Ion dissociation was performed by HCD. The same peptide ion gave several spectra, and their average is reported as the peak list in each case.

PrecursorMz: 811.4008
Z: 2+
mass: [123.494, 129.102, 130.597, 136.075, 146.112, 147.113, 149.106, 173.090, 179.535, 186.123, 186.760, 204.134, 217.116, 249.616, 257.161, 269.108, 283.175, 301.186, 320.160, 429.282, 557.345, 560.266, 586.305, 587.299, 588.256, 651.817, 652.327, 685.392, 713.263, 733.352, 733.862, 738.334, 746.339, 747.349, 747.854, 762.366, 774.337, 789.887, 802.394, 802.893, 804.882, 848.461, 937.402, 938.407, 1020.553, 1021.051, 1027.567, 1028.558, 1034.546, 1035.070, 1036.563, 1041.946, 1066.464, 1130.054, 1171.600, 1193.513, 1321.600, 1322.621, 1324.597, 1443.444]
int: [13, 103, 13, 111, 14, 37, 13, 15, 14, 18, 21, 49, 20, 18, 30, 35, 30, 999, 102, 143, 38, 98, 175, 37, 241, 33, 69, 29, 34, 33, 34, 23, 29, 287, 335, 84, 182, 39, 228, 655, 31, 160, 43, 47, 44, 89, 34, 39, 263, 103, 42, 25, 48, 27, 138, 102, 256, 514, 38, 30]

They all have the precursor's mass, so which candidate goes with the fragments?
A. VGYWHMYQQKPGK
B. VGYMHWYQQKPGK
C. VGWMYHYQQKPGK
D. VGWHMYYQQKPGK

B; VGYMHWYQQKPGK. Ion matches (b and y): 15 for A, 19 for B, 13 for C and 13 for D.

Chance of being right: 99%
Ion assignments:
- 129.10: a2
- 136.08: Y immonium
- 147.11: y1
- 186.12: y2-H2O
- 204.13: y2
- 257.16: QK internal
- 269.11: MH internal
- 283.18: y3-H2O
- 301.19: y3
- 320.16: b3
- 429.28: y4
- 557.35: y5
- 560.27: a5
- 586.31: y9 2+
- 588.26: b5
- 651.82: y10 2+
- 685.39: y6
- 733.35: y11 2+
- 733.86: y11 2+ 13C
- 738.33: b12 2+
- 746.34: a6
- 774.34: b6
- 802.39: parent-H2O 2+
- 802.89: parent-NH3 2+
- 848.46: y7
- 937.40: b7
- 938.41: b7 13C
- 1034.55: y8
- 1171.60: y9
- 1193.51: b9
- 1321.60: b10